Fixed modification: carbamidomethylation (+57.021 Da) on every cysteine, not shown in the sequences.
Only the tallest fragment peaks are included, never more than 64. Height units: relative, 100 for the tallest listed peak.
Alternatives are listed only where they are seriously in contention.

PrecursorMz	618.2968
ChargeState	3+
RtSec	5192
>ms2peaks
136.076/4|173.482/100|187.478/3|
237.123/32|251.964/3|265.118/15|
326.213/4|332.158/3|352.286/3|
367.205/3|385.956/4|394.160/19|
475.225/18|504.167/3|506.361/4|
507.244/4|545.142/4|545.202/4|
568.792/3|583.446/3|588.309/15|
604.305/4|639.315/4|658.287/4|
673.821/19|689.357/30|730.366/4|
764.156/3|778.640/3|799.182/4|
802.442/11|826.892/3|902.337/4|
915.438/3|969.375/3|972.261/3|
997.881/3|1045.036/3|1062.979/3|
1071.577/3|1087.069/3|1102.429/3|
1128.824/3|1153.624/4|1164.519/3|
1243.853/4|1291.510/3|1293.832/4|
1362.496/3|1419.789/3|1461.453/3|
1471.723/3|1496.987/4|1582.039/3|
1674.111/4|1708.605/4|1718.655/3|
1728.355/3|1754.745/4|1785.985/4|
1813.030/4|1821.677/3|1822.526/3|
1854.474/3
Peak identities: 475.225 y4 | 588.309 y5 +I | 689.357 y6 +T | 802.442 y7 +I | 673.821 y12^2 | 730.366 y13^2 +L | 265.118 b2 +TY | 394.160 b3 +E | 507.244 b4 +L | 1164.519 b10 | 237.123 a2 | 545.202 int PDGQM(+15.99) | 658.287 int PDGQM(+15.99)I | 136.076 Y immonium
Matches:
1. TYELPDGQM(+15.99)ITIGNER (confidence 99%)
Formula: C78H125N21O29S | Calculated mass: 1851.8673 Da | Mass error: +0.7 ppm | Share of listed intensity explained: 41% | Backbone bonds with an ion: 7 of 15 | Protein match: Actin (P53498) | Location: 241-256 | Species: Chlamydomonas reinhardtii | Residues the ladder does not order: T1-Y2, P5-M9, G13-R16

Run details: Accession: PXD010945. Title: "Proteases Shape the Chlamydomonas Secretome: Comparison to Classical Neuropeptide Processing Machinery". Sample: Chlamydomonas reinhardtii. Sample details: material: soluble secretome of mating gametes; extract: SDS-PAGE gel slice, tryptic digest. Digested with trypsin. Instrument: Orbitrap Fusion, HCD.